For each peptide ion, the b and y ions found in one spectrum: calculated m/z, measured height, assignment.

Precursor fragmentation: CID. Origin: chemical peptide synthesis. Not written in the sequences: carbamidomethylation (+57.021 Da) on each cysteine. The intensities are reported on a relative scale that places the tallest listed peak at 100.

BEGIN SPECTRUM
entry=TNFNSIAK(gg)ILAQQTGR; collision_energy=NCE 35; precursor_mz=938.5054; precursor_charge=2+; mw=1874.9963
- 333.188 8 <y3>
- 363.166 3 <b3>
- 443.759 11 <y8++>
- 461.247 23 <y4>
- 477.209 3 <b4>
- 495.754 2 <b8++>
- 552.296 2 <b9++>
- 564.241 4 <b5>
- 564.828 2 <y9++>
- 589.305 36 <y5>
- 600.346 2 <y10++>
- 608.838 4 <b10++>
- 644.356 4 <b11++>
- 656.888 3 <y11++>
- 660.342 100 <y6>
- 677.325 8 <b6>
- 700.404 7 <y12++>
- 748.362 6 <b7>
- 757.426 15 <y13++>
- 773.426 78 <y7>
- 822.939 5 <b14++>
- 830.960 20 <y14++>
- 851.450 2 <b15++>
- 886.510 51 <y8>
- 887.982 25 <y15++>
- 990.500 16 <b8>
- 1103.584 24 <b9>
- 1128.648 31 <y9>
- 1199.686 55 <y10>
- 1216.668 32 <b10>
- 1287.706 18 <b11>
- 1312.770 13 <y11>
- 1399.802 9 <y12>
- 1415.764 12 <b12>
- 1513.844 3 <y13>
- 1543.823 5 <b13>
- 1644.870 5 <b14>
- 1701.892 2 <b15>
END SPECTRUM

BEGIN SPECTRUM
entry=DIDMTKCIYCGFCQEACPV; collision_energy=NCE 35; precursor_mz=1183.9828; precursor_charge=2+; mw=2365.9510
- 375.170 11 <y3>
- 446.207 2 <y4>
- 575.249 5 <y5>
- 576.233 11 <b5>
- 650.772 5 <b10++>
- 679.283 5 <b11++>
- 703.308 10 <y6>
- 704.328 4 <b6>
- 863.339 27 <y7>
- 864.359 21 <b7>
- 896.370 11 <y14++>
- 946.894 9 <y15++>
- 961.383 13 <b15++>
- 977.443 89 <b8>
- 996.902 12 <b16++>
- 1010.407 10 <y8>
- 1012.414 9 <y16++>
- 1067.428 79 <y9>
- 1069.927 12 <y17++>
- 1076.917 100 <b17++>
- 1125.443 30 <b18++>
- 1126.469 34 <y18++>
- 1140.506 81 <b9>
- 1227.459 65 <y10>
- 1300.537 59 <b10>
- 1357.558 9 <b11>
- 1390.522 83 <y11>
- 1503.607 7 <y12>
- 1504.627 69 <b12>
- 1663.637 11 <y13>
- 1664.658 17 <b13>
- 1791.732 6 <y14>
- 1792.716 12 <b14>
- 1892.780 3 <y15>
- 1921.759 15 <b15>
- 1992.796 35 <b16>
END SPECTRUM

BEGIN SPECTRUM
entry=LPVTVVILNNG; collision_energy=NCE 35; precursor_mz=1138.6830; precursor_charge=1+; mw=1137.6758
- 417.209 2 <y4>
- 510.329 10 <b5>
- 530.293 4 <y5>
- 609.397 68 <b6>
- 629.362 7 <y6>
- 722.481 100 <b7>
- 728.430 2 <y7>
- 829.478 4 <y8>
- 835.565 47 <b8>
- 928.546 1 <y9>
- 949.608 61 <b9>
- 1025.599 2 <y10>
- 1063.651 74 <b10>
END SPECTRUM

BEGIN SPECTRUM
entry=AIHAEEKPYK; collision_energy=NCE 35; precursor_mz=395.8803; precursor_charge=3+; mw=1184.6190
- 147.113 2 <y1>
- 185.128 7 <b2>
- 204.118 2 <y3++>
- 261.637 2 <b5++>
- 268.166 2 <y4++>
- 310.176 2 <y2>
- 322.187 8 <b3>
- 332.687 13 <y5++>
- 390.206 16 <b7++>
- 407.229 14 <y3>
- 432.727 20 <y7++>
- 438.732 2 <b8++>
- 501.256 100 <y8++>
- 520.264 7 <b9++>
- 522.267 22 <b5>
- 535.324 3 <y4>
- 557.798 4 <y9++>
- 651.310 6 <b6>
- 664.366 2 <y5>
- 793.409 2 <y6>
- 864.446 1 <y7>
END SPECTRUM

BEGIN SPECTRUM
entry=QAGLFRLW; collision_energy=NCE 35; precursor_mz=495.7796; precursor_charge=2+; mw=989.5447
- 200.103 6 <b2>
- 205.097 28 <y1>
- 318.181 11 <y2>
- 370.208 11 <b4>
- 393.735 6 <b7++>
- 396.232 6 <y6++>
- 474.282 50 <y3>
- 621.351 100 <y4>
- 786.462 6 <b7>
- 791.456 17 <y6>
END SPECTRUM

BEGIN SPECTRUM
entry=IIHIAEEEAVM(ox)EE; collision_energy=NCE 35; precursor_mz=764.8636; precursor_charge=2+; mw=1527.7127
- 277.103 13 <y2>
- 364.234 4 <b3>
- 424.138 48 <y3>
- 468.245 1 <b8++>
- 477.318 4 <b4>
- 503.764 3 <b9++>
- 523.207 15 <y4>
- 548.355 7 <b5>
- 553.298 4 <b10++>
- 594.244 13 <y5>
- 626.816 23 <b11++>
- 651.780 2 <y11++>
- 677.398 28 <b6>
- 691.337 100 <b12++>
- 708.322 4 <y12++>
- 723.287 12 <y6>
- 806.441 13 <b7>
- 852.329 6 <y7>
- 935.483 21 <b8>
- 981.372 5 <y8>
- 1006.520 37 <b9>
- 1052.409 3 <y9>
- 1105.589 86 <b10>
- 1165.493 2 <y10>
- 1252.624 42 <b11>
- 1302.552 2 <y11>
- 1381.667 2 <b12>
END SPECTRUM

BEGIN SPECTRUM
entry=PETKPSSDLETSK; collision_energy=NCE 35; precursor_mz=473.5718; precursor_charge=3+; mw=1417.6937
- 147.113 7 <y1>
- 227.103 38 <b2>
- 234.145 9 <y2>
- 277.153 7 <b5++>
- 289.163 4 <y5++>
- 320.669 7 <b6++>
- 328.150 12 <b3>
- 335.193 43 <y3>
- 346.677 12 <y6++>
- 364.185 5 <b7++>
- 390.193 5 <y7++>
- 421.698 43 <b8++>
- 433.709 4 <y8++>
- 456.245 36 <b4>
- 464.235 86 <y4>
- 478.240 4 <b9++>
- 482.235 23 <y9++>
- 542.761 18 <b10++>
- 546.283 20 <y10++>
- 553.298 4 <b5>
- 577.319 55 <y5>
- 593.285 11 <b11++>
- 596.806 95 <y11++>
- 636.801 11 <b12++>
- 640.330 4 <b6>
- 661.328 93 <y12++>
- 692.346 23 <y6>
- 727.362 5 <b7>
- 779.378 20 <y7>
- 842.389 7 <b8>
- 866.410 11 <y8>
- 955.473 4 <b9>
- 963.463 100 <y9>
- 1084.516 4 <b10>
END SPECTRUM

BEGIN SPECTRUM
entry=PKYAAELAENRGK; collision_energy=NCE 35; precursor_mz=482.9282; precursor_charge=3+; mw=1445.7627
- 226.155 11 <b2>
- 237.643 3 <y4++>
- 302.164 2 <y5++>
- 337.683 6 <y6++>
- 387.213 3 <b7++>
- 389.218 5 <b3>
- 394.225 19 <y7++>
- 458.746 3 <y8++>
- 460.255 2 <b4>
- 474.278 7 <y4>
- 494.265 8 <y9++>
- 529.783 22 <y10++>
- 531.293 2 <b5>
- 603.321 17 <y5>
- 611.315 100 <y11++>
- 622.325 2 <b11++>
- 650.836 3 <b12++>
- 660.335 20 <b6>
- 674.358 19 <y6>
- 675.362 51 <y12++>
- 773.419 3 <b7>
- 787.442 5 <y7>
- 844.456 1 <b8>
END SPECTRUM

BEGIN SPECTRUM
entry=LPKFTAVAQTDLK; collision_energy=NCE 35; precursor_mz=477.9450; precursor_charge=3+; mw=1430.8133
- 147.113 7 <y1>
- 211.144 3 <b2>
- 243.657 3 <b4++>
- 260.197 52 <y2>
- 294.181 8 <b5++>
- 302.669 7 <y5++>
- 329.700 24 <b6++>
- 338.187 35 <y6++>
- 339.239 4 <b3>
- 375.224 8 <y3>
- 379.234 68 <b7++>
- 387.721 28 <y7++>
- 414.753 29 <b8++>
- 423.240 6 <y8++>
- 486.307 2 <b4>
- 529.306 7 <b10++>
- 547.298 3 <y10++>
- 586.819 61 <b11++>
- 587.355 57 <b5>
- 604.330 60 <y5>
- 611.346 11 <y11++>
- 643.361 13 <b12++>
- 658.392 55 <b6>
- 659.872 95 <y12++>
- 675.367 100 <y6>
- 757.461 32 <b7>
- 774.436 12 <y7>
- 828.498 6 <b8>
- 845.473 1 <y8>
END SPECTRUM

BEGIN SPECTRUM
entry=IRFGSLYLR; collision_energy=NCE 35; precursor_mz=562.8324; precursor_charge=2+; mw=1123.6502
- 175.119 14 <y1>
- 270.192 12 <b2>
- 282.679 6 <y4++>
- 288.203 4 <y2>
- 354.706 2 <y6++>
- 417.261 3 <b3>
- 419.235 2 <b7++>
- 428.240 2 <y7++>
- 451.266 6 <y3>
- 474.282 9 <b4>
- 475.777 2 <b8++>
- 506.290 16 <y8++>
- 651.382 7 <y5>
- 674.398 20 <b6>
- 708.404 29 <y6>
- 837.462 47 <b7>
- 855.472 100 <y7>
- 950.546 39 <b8>
END SPECTRUM

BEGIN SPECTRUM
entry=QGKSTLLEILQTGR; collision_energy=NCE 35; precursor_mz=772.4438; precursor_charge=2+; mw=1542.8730
- 232.140 4 <y2>
- 314.182 4 <b3>
- 333.188 24 <y3>
- 401.214 7 <b4>
- 461.247 55 <y4>
- 485.782 9 <b9++>
- 502.262 4 <b5>
- 521.816 4 <y9++>
- 542.324 5 <b10++>
- 572.340 7 <y10++>
- 574.331 75 <y5>
- 606.353 5 <b11++>
- 615.346 20 <b6>
- 656.877 4 <b12++>
- 679.904 82 <y12++>
- 685.388 9 <b13++>
- 687.415 76 <y6>
- 708.414 58 <y13++>
- 728.430 40 <b7>
- 816.457 84 <y7>
- 857.473 16 <b8>
- 929.541 100 <y8>
- 970.557 16 <b9>
- 1042.625 36 <y9>
- 1083.641 16 <b10>
- 1143.673 27 <y10>
- 1211.699 5 <b11>
- 1230.705 60 <y11>
- 1312.747 9 <b12>
- 1358.800 5 <y12>
- 1369.769 5 <b13>
- 1415.822 7 <y13>
END SPECTRUM

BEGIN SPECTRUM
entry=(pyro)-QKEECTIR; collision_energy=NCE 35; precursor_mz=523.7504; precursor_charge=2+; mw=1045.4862
- 175.119 19 <y1>
- 240.134 37 <b2>
- 288.203 19 <y2>
- 369.177 24 <b3>
- 389.251 47 <y3>
- 404.187 2 <y6++>
- 436.695 1 <b7++>
- 468.234 4 <y7++>
- 498.219 25 <b4>
- 549.281 96 <y4>
- 658.250 10 <b5>
- 678.324 82 <y5>
- 759.298 4 <b6>
- 807.367 100 <y6>
- 872.382 10 <b7>
END SPECTRUM

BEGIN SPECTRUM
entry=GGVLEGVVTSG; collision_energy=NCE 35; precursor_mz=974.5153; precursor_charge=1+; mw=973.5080
- 456.245 2 <b5>
- 513.267 3 <b6>
- 519.277 6 <y6>
- 612.335 46 <b7>
- 648.320 9 <y7>
- 711.404 100 <b8>
- 761.404 8 <y8>
- 812.451 88 <b9>
- 899.483 99 <b10>
END SPECTRUM

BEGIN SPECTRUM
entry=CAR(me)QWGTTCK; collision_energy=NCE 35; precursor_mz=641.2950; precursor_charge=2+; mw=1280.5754
- 232.075 3 <b2>
- 283.634 2 <y5++>
- 307.143 64 <y2>
- 387.179 2 <b6++>
- 402.192 11 <b3>
- 408.191 39 <y3>
- 437.703 11 <b7++>
- 440.703 1 <y7++>
- 488.227 7 <b8++>
- 509.239 24 <y4>
- 525.761 7 <y8++>
- 530.250 28 <b4>
- 561.280 6 <y9++>
- 566.260 45 <y5>
- 568.242 19 <b9++>
- 716.330 55 <b5>
- 752.340 29 <y6>
- 773.351 42 <b6>
- 874.399 70 <b7>
- 880.398 13 <y7>
- 975.447 100 <b8>
- 1050.515 9 <y8>
- 1135.477 61 <b9>
END SPECTRUM